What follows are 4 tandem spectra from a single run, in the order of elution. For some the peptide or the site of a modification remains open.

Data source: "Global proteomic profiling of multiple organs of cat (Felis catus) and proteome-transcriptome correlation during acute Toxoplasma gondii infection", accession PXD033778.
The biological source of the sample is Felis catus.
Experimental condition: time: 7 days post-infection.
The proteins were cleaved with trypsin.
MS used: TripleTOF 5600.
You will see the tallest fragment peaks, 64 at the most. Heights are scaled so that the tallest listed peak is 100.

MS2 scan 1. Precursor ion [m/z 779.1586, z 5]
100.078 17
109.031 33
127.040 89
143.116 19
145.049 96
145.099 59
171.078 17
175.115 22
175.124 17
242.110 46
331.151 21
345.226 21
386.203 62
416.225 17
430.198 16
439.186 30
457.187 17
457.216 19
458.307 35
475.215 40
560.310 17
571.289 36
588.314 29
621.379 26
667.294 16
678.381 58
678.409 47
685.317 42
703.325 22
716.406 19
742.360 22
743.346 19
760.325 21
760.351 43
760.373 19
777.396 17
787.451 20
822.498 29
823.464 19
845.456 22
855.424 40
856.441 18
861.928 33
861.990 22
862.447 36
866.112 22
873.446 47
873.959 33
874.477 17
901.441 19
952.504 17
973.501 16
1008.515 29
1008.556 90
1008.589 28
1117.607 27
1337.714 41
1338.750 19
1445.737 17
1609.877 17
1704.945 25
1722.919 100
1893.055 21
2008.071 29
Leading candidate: no reliable match

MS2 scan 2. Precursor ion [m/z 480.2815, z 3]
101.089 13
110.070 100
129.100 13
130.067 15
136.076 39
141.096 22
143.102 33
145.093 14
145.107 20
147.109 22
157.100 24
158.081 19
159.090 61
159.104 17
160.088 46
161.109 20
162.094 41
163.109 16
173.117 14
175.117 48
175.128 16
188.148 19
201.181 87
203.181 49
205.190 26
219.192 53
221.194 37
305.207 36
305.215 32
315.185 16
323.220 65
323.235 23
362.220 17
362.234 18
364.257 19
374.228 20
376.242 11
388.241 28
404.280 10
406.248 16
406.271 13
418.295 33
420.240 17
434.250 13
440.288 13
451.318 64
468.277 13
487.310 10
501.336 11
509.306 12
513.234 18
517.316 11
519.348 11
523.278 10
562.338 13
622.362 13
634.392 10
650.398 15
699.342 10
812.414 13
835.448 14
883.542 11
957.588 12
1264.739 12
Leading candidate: not identified

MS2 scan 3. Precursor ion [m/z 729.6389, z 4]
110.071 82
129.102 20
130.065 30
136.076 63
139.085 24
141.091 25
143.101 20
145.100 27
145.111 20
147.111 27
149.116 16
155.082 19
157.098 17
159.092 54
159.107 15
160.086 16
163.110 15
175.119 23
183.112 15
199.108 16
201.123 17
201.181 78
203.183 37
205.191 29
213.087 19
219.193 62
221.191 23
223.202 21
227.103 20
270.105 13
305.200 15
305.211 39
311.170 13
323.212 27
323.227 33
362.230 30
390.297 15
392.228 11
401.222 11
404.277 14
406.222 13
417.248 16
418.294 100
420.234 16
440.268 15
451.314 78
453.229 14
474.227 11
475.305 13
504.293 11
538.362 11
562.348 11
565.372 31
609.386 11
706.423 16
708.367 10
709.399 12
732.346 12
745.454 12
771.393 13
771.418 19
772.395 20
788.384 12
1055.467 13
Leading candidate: none found

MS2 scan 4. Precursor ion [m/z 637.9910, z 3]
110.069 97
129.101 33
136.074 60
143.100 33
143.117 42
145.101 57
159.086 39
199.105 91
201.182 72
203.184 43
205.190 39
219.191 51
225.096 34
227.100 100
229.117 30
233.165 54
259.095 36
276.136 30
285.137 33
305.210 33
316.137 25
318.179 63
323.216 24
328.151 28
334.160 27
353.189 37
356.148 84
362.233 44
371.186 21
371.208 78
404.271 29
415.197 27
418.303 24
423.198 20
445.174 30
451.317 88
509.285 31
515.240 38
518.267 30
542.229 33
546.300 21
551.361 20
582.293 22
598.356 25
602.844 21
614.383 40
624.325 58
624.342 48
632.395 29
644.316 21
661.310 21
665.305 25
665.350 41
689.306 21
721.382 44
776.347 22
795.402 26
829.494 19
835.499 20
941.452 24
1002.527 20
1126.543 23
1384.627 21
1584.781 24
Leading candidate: unidentified